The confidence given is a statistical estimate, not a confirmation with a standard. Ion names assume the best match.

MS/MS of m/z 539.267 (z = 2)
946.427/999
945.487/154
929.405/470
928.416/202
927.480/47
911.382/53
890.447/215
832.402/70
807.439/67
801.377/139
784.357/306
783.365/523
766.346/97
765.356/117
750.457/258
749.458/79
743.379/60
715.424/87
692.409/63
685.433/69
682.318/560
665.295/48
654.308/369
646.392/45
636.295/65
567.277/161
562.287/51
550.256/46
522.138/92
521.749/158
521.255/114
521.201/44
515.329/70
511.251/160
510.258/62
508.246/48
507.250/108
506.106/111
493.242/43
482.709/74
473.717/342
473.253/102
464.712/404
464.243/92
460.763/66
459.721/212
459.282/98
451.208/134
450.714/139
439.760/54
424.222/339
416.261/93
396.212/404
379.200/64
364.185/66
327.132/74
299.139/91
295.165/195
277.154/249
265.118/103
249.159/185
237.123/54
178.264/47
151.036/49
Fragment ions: 295.165 y2; 396.212 y3; 510.258 y4; 567.277 y5; 654.308 y6; 801.377 y7; 277.154 b2; 424.222 b3; 511.251 b4; 682.318 b6; 783.365 b7; 946.427 b8; 636.295 y6-H2O; 784.357 y7-NH3; 493.242 b4-H2O; 665.295 b6-NH3; 765.356 b7-H2O; 766.346 b7-NH3; 928.416 b8-H2O; 929.405 b8-NH3; 249.159 a2; 237.123 internal TY-CO; 265.118 internal TY
Candidate: IYFSGNTYL
Posterior probability: 99%
Chemical formula: C52H72N10O15; Share of listed intensity explained: 58%; Cleavages seen: 7 of 8; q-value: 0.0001; Protein: Ceruloplasmin (CP, P00450); Residues: 658-666; Organism: Homo sapiens; Observed mass: 1076.519 Da; Stretches of unproven order: I1-Y2

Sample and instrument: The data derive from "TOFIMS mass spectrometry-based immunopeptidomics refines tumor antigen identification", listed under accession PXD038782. The sample comes from Homo sapiens. Sample conditions: extract: HLA ligand immunoaffinity purification; method: Orbitrap Fusion Lumos DDA. Digestion: none; peptides measured without protease treatment. Fragmentation technique: CID.